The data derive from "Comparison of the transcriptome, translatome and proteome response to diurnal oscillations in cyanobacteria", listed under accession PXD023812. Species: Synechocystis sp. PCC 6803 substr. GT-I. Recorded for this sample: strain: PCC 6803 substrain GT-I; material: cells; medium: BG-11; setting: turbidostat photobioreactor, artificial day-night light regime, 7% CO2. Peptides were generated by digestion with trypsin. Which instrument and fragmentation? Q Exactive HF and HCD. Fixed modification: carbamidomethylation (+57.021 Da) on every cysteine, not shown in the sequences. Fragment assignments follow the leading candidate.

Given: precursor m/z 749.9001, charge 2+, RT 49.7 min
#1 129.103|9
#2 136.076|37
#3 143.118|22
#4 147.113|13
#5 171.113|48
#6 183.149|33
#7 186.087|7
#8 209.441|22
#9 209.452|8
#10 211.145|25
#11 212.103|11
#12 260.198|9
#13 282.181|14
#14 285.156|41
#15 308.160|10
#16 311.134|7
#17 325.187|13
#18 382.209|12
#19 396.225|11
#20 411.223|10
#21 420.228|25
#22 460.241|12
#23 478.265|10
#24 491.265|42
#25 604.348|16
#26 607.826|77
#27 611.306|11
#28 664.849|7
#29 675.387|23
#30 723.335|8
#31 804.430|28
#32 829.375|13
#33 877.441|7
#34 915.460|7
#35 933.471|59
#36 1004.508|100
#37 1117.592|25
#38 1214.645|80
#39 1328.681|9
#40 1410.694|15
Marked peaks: 147.113: y1+ +K, 260.198: y2+ +L, 420.228: y3+ +C, 491.265: y4+ +A, 604.348: y5+ +I, 675.387: y6+ +A, 804.430: y7+ +E, 933.471: y8+ +E, 1004.508: y9+ +A, 1117.592: y10+ +L, 1214.645: y11+ +P, 607.826: y11++, 1328.681: y12+ +N, 664.849: y12++, 171.113: b2+ +VA, 285.156: b3+ +N, 382.209: b4+ +P, 129.103: y1-H2O+, 915.460: y8-H2O+, 478.265: b5-NH3+, 877.441: b9-H2O+, 143.118: a2+, 183.149: PL-CO internal, 186.087: AN internal, 211.145: PL internal, 212.103: NP internal, 282.181: PLA internal, 325.187: NPL internal, 396.225: ANPL internal, 411.223: PLAE internal, 611.306: PLAEEA internal
Putative peptide: VANPLAEEAIACLK
Confidence in the match: high, 99%
Modifications: only the fixed ones
Elemental formula: C65H111N17O21S
Theoretical neutral mass: 1497.7861 Da
Mass error: -0.3 ppm
Intensity explained: 86%
Bond coverage: 12 of 13
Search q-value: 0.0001
From protein: Sll1308 protein (sll1308, P73591)
Location: 93-106
Taxon: Synechocystis sp.
Measured neutral mass: 1497.786 Da
Stretches of unproven order: V1-A2